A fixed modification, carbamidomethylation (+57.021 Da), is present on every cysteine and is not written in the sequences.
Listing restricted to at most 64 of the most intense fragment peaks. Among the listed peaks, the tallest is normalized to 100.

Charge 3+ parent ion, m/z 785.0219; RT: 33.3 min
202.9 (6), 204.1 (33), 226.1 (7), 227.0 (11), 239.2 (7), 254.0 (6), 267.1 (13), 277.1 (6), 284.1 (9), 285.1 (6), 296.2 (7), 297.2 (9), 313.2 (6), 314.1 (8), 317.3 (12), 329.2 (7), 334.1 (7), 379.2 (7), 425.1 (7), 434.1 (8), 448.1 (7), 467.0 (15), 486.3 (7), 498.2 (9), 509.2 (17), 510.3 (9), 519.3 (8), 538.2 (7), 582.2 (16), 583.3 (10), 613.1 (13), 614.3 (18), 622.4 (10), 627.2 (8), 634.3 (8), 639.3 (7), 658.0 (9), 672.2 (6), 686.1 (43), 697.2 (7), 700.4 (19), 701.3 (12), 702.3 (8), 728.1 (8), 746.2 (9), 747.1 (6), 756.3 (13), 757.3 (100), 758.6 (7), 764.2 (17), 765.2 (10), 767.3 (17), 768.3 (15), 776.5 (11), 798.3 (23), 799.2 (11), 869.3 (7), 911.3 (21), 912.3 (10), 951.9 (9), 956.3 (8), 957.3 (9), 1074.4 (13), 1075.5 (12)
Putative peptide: HEIEPASPESTTYITDDYER
Confidence: very high, 99%
PTMs: none; Calculated monoisotopic mass: 2352.0394 Da; Precursor error: +1.9 ppm; Backbone bonds with an ion: 9 of 19; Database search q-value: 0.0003; Protein's organism: Bacillus subtilis
Interpreted peaks: 267.1 = b2 | 467.0 = y3 | 509.2 = b4 | 582.2 = y4 | 697.2 = y5 | 746.2 = b7-H2O | 764.2 = b7 | 765.2 = b7 M+1 | 798.3 = y6 | 799.2 = y6 M+1 | 911.3 = y7 | 912.3 = y7 M+1 | 1074.4 = y8

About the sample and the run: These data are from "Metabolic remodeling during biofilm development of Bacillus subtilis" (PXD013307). Species: Bacillus subtilis subsp. subtilis NCIB 3610 = ATCC 6051 = DSM 10. Recorded for this sample: strain: NCIB 3610; material: pellicle biofilm cells; time: 28 h. The proteins had been digested by trypsin. The data were collected using HCD fragmentation. Fragment masses are of low resolution, good to about 0.5 m/z.